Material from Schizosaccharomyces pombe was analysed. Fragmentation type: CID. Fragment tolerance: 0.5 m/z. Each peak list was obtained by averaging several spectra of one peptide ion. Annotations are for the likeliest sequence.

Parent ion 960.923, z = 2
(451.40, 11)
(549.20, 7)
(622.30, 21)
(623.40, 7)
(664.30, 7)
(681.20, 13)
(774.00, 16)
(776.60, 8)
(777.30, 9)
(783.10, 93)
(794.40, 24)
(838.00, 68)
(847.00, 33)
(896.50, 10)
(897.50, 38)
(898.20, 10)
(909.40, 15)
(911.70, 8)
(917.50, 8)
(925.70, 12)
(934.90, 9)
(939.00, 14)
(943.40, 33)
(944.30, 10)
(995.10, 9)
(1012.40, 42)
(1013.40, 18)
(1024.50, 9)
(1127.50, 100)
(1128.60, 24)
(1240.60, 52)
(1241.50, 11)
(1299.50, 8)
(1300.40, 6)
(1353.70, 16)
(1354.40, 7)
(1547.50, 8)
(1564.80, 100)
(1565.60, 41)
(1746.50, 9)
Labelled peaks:
1127.50	y9
1564.80	y13
783.10	y13^2
838.00	y14-H2O^2
1240.60	y10
1012.40	y8
897.50	y7
847.00	y14^2
1128.60	y9 13C
794.40	b7
622.30	y5
1013.40	y8 13C
774.00	y13-H2O^2
1353.70	y11
909.40	b8
681.20	b6
1241.50	y10 13C
451.40	y3
1024.50	b9
911.70	y15^2
776.60	b7-H2O
1299.50	b11
664.30	b6-NH3
623.40	y5 13C
1300.40	b11 13C
Ranking:
* VEQPNLLDDC(+57.02)DGNFER [99%]
Calculated mass: 1919.8320 Da
Backbone bonds with an ion: 10 of 15
From protein: 1,3-beta-glucan synthase component bgs3 (bgs3, Q9P377)
Order not shown by the fragments: P4-N5, C10-D11, G12-N13, F14-R16